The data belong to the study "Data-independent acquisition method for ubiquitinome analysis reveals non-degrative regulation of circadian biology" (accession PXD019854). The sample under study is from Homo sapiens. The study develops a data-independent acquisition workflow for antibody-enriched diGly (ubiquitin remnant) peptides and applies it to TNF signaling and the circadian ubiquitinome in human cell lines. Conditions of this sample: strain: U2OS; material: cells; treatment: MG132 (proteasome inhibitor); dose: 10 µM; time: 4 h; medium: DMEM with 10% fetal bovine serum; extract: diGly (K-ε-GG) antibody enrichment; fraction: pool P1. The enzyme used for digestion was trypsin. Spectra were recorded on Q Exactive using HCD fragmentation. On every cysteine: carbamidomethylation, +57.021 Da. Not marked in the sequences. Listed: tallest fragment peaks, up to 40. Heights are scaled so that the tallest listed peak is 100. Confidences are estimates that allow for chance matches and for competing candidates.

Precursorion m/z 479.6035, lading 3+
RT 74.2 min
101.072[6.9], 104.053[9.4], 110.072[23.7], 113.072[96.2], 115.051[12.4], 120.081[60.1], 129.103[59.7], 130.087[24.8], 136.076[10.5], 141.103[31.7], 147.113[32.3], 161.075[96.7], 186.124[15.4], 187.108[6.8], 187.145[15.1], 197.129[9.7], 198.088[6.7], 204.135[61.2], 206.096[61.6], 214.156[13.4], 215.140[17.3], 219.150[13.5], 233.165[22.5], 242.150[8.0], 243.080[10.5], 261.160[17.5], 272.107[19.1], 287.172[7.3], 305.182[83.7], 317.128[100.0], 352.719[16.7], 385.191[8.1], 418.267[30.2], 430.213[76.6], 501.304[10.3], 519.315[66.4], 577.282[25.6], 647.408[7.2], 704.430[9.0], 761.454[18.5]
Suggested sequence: GMQIFVK[+114.0429]TLTGK
Est. probability: 0.99
Calculated mass: 1435.7857 Da | Error: +2.1 ppm | Share of listed intensity explained: 73% | Specificity: one end was not made by the enzyme | Order not shown by the fragments: G1-Q3
Ion assignments: 101.072 imm Q; 104.053 imm M; 120.081 imm F; 129.103 y1-H2O; 130.087 y1-NH3; 147.113 y1; 161.075 a2; 186.124 y2-H2O; 187.108 y2-NH3; 187.145 int. TL-CO; 197.129 int. TL-H2O; 204.135 y2; 214.156 int. QI-CO; 215.140 int. TL; 233.165 int. IF-CO; 242.150 int. QI; 261.160 int. IF; 287.172 y3-H2O; 305.182 y3; 317.128 b3; 418.267 y4; 430.213 b4; 501.304 y5-H2O; 519.315 y5; 577.282 b5; 761.454 y6